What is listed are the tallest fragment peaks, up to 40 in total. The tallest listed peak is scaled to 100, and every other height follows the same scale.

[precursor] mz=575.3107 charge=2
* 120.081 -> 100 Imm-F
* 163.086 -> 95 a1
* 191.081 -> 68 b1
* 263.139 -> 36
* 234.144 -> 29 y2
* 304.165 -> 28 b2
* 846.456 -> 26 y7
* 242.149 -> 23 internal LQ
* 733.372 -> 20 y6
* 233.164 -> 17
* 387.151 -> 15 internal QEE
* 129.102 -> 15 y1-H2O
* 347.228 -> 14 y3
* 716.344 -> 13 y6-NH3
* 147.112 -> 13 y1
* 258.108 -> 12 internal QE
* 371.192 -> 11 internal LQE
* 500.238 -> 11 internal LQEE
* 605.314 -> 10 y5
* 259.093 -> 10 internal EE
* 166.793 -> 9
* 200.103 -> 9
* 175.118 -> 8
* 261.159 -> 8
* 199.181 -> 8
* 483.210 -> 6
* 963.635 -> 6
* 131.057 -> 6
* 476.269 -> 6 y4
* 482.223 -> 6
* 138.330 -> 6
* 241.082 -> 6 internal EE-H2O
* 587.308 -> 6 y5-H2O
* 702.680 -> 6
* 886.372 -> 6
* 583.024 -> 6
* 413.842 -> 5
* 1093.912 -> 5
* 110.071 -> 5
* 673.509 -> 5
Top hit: (+43.01)-FLLQEEISK, probability 0.99
Elemental formula: C52H84N12O17 | Cleavages seen: 8 of 8 | Protein: Caspase-8 (CASP8, Q14790) | Order not shown by the fragments: none

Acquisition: The sample was obtained from Homo sapiens. Recorded for this sample: clinical group: histologically normal; time: adult; material: CD4+ T cells; extract: basic reversed-phase peptide fractionation; method: basic reversed-phase fractionation, LTQ Orbitrap Velos; fraction: 11. The digestion used trypsin. Note that fragmentation was by HCD.